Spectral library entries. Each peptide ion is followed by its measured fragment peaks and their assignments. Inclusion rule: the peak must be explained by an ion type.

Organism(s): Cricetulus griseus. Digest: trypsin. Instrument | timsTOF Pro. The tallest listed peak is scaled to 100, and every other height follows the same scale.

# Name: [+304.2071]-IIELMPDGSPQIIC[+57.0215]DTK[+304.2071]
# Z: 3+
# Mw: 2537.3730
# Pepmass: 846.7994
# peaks
226.119[19] = int(PQ); 357.140[4] = int(PDGS); 418.297[4] = b1; 451.315[11] = y1; 531.389[11] = b2; 552.365[25] = y2; 582.251[9] = int(PDGSPQ); 660.426[23] = b3; 667.393[20] = y3; 745.510[4] = a4;
773.509[54] = b4; 809.411[13] = y4-H2O; 827.422[64] = y4; 904.550[100] = b5; 922.486[8] = y5-H2O; 940.508[48] = y5; 1053.603[6] = y6; 1116.628[8] = b7; 1260.687[19] = b9; 1278.690[35] = y8;
1357.749[7] = b10; 1467.777[15] = b11-H2O; 1634.837[11] = y12
//
Assignment confidence: 0.99